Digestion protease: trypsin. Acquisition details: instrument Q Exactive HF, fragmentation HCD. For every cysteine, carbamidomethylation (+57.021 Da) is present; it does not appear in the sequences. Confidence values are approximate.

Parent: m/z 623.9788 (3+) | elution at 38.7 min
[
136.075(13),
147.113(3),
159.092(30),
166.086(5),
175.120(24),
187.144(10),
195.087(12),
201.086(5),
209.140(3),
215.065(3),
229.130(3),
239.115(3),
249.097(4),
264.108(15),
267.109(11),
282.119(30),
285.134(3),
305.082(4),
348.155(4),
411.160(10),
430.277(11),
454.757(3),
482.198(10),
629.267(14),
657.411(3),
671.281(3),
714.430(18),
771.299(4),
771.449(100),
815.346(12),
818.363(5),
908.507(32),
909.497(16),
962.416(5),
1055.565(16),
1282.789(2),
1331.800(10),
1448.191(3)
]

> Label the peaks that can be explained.
175.120 y(1) +R; 430.277 y(4) +ALA; 657.411 y(6) +NL; 714.430 y(7) +G; 771.449 y(8) +G; 908.507 y(9) +H; 454.757 y(9)(2+); 1055.565 y(10) +F; 282.119 b(3) +SGH; 411.160 b(4) +E; 482.198 b(5) +A; 629.267 b(6) +F; 815.346 b(7) +W; 962.416 b(8) +F; 229.130 y(2)-17; 264.108 b(3)-18; 195.087 internal GH; 201.086 internal EA; 239.115 internal HE-28; 249.097 internal HE-18; 267.109 internal HE; 285.134 internal FH; 348.155 internal EAF; 159.092 imm. W

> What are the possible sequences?
  SGHEAFWFHGGNLALAR	0.99

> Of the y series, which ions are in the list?
y1, y4, y6, y7, y8, y9 and y10.

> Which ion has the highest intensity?
That's y(8) at m/z 771.449, in other words the last 8 residues (GGNLALAR), charge 1+.

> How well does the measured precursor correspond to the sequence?
We calculate m/z 623.9763, so the error is +4.0 ppm.

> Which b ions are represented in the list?
b3, b4, b5, b6, b7 and b8.